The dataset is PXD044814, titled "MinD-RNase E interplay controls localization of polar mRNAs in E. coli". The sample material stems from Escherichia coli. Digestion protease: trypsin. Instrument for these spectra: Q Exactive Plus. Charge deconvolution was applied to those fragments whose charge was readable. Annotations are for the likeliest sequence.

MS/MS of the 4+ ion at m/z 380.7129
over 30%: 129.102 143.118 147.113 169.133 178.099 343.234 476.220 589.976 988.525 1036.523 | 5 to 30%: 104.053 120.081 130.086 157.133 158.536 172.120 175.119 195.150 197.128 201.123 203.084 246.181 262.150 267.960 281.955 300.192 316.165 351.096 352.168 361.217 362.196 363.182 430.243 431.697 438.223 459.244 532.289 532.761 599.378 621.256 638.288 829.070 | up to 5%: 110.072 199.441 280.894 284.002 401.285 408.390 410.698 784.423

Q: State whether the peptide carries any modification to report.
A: No, none.

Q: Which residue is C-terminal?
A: K, lysine.

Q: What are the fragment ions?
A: 147.113 is y1, 246.181 is y2, 343.234 is y3, 172.120 is y3 2+, 621.256 is b5, 476.220 is b8 2+, 532.761 is b9 2+, 129.102 is y1-H2O, 130.086 is y1-NH3, 431.697 is b7-H2O 2+, 316.165 is internal MAL, 104.053 is immonium M

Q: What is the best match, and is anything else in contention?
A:
1. YRDADKMALIPVK (99%)

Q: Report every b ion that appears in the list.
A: b5, b8 and b9.

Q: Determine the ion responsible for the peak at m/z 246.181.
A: The peak at m/z 246.181 is y2: the last 2 residues (VK), charge 1+.

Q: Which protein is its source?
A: Lipoyl synthase (lipA, P60718), residues 13 to 25.

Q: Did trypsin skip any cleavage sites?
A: Total missed: 2 (after R2 and K6).